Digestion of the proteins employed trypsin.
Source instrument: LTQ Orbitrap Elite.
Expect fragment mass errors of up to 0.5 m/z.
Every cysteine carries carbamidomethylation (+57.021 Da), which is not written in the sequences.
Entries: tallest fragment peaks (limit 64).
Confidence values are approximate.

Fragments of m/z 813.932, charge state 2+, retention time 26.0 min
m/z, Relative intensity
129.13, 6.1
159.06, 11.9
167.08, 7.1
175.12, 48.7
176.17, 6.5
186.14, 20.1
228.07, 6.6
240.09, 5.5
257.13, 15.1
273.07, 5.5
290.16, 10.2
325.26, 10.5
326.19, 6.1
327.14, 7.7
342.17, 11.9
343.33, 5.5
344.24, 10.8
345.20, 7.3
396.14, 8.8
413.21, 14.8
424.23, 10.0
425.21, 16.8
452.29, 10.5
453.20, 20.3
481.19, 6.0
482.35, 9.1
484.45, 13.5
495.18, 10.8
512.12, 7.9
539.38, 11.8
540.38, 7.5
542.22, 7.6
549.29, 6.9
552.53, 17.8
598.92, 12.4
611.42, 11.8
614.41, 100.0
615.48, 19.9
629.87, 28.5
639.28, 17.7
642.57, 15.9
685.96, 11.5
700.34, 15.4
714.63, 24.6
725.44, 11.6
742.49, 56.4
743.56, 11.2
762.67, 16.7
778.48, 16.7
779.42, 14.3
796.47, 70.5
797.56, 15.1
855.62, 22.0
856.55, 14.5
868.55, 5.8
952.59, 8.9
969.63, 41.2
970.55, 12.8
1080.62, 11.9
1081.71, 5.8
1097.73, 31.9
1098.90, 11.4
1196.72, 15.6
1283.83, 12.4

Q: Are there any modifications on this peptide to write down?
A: The answer is no.

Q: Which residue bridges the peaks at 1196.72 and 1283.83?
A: The two peaks differ by 87.11; this matches serine (S), residue mass 87.03.

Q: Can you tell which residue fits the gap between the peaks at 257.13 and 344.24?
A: The two peaks differ by 87.11; this matches serine (S), residue mass 87.03.

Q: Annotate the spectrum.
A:
175.12: y_1 +R
290.16: y_2 +D
614.41: y_5 +PQV
742.49: y_6 +K
855.62: y_7 +I
969.63: y_8 +N
1097.73: y_9 +Q
549.29: y_9++
1196.72: y_10 +V
598.92: y_10++
1283.83: y_11 +S
642.57: y_11++
685.96: y_12++ +S
778.48: y_14++ +NA
186.14: b_2 +AN
257.13: b_3 +A
344.24: b_4 +S
273.07: y_2-NH3
725.44: y_6-NH3
952.59: y_8-NH3
1080.62: y_9-NH3
240.09: b_3-NH3
327.14: b_4-NH3
413.21: b_5-H2O
868.55: b_9-NH3
615.48: y_5 isotope
743.56: y_6 isotope
856.55: y_7 isotope
970.55: y_8 isotope
1081.71: y_9-NH3 isotope
1098.90: y_9 isotope

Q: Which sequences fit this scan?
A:
- ANASSVQNIKPQVDR: high

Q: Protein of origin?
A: Adenosylhomocysteinase (FOXG_09273, A0A0J9VB46), residues 316 to 330.

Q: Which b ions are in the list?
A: b2, b3 and b4.

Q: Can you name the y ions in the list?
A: y1, y2, y5, y6, y7, y8, y9, y10, y11, y12 and y14.